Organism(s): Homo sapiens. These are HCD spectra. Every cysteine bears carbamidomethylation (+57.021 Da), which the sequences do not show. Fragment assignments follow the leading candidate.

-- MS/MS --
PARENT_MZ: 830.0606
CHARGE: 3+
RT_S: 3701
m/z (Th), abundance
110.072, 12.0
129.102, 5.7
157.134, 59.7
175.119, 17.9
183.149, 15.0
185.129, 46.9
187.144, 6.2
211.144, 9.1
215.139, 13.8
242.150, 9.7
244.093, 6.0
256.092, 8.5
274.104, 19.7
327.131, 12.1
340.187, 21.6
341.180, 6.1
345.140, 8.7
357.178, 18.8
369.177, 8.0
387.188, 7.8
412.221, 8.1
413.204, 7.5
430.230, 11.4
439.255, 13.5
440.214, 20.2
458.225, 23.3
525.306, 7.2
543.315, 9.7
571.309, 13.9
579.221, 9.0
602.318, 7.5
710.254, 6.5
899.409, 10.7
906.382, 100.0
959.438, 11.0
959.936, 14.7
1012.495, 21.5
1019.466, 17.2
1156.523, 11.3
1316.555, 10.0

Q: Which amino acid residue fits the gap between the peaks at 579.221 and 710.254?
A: They sit 131.033 apart, and that matches methionine (M) (residue mass 131.040).

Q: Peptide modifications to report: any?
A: No reportable modification.

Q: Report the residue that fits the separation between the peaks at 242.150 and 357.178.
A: Here the gap is 115.028, a match for aspartate (D) with its residue mass of 115.027.

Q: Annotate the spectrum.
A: 110.072: immonium H, 157.134: a2, 175.119: y1, 183.149: LP-CO internal, 185.129: b2, 187.144: TL-CO internal, 211.144: LP internal, 215.139: TL internal, 242.150: b3, 244.093: AGD internal, 256.092: GDT-H2O internal, 274.104: GDT internal, 340.187: PIE internal, 345.140: AGDT internal, 357.178: b4, 387.188: GDTL internal, 430.230: a5, 439.255: PIEV internal, 440.214: b5-H2O, 458.225: b5, 543.315: a6, 571.309: b6, 579.221: y4, 602.318: PIEVY internal, 710.254: y5, 906.382: y7, 959.438: y15^2, 959.936: y15^2 M+1, 1019.466: y8, 1156.523: y9, 1316.555: y10

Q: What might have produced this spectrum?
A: LAGDTLPIEVYCHLPVMCEDR
Certainty: 0.99
Lower-ranked matches: none found

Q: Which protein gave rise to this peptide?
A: H/ACA ribonucleoprotein complex subunit 2 (NHP2, Q9NX24), residues 81 to 101.

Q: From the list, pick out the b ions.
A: b2, b3, b4, b5 and b6.